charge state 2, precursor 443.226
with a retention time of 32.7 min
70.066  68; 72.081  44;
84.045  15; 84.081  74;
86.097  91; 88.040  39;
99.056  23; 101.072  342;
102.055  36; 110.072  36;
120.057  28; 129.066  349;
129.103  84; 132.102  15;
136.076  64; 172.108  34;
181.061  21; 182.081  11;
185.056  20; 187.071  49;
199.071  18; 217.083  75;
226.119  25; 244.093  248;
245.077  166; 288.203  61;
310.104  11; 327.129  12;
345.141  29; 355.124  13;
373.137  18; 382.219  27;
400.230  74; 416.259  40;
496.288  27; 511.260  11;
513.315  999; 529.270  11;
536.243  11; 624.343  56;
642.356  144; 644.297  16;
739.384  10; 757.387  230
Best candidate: GADEPQRL (prob. 99%)
Mods: none; Formula: C36H60N12O14; Calculated monoisotopic mass: 884.4352 Da; Intensity explained: 84%; Cleavages seen: 6 of 7; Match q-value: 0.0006; Measured neutral mass: 884.437 Da; Residues the ladder does not order: G1-A2
Peak labels: 70.066 [Imm-P], 84.045 [Imm-E-H2O], 86.097 [Imm-L/I], 88.040 [Imm-D], 101.072 [a2], 102.055 [Imm-E], 129.066 [b2], 132.102 [y1], 187.071 [internal AD], 217.083 [internal DE-CO], 226.119 [internal PQ], 244.093 [b3], 245.077 [internal DE], 288.203 [y2], 345.141 [a4], 355.124 [b4-H2O], 373.137 [b4], 382.219 [internal PQR], 416.259 [y3], 496.288 [y4-NH3], 511.260 [internal EPQR], 513.315 [y4], 624.343 [y5-H2O], 642.356 [y5], 757.387 [y6]

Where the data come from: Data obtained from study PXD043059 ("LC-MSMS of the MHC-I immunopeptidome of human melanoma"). Sample origin: Homo sapiens. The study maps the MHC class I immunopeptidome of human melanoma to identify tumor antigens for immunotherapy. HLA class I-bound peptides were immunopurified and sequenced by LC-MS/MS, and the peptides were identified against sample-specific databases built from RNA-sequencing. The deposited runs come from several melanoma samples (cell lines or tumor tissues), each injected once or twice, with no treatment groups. The sample: extract: MHC class I immunoprecipitated peptides. No protease was used to prepare these peptides. Instrument = orbitrap.